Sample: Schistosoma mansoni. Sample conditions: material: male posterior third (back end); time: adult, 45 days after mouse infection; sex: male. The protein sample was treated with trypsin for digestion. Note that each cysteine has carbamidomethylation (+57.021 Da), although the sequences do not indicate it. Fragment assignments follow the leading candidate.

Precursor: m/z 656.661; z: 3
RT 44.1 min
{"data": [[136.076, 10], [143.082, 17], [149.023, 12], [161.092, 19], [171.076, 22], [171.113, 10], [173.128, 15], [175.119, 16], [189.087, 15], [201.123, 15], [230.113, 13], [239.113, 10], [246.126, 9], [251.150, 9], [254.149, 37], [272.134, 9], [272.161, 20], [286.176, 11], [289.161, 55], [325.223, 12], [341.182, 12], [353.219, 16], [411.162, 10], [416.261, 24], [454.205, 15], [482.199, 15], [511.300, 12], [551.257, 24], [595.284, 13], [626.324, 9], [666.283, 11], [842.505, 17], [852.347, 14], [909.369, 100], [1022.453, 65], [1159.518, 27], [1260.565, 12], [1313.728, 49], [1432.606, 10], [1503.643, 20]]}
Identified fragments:
230.113 b2
511.300 y4
626.324 y5
Suggested sequence: TQEALQAEEDKVN[Deamidated]HLNK (confidence 55%); something else (confidence 45%)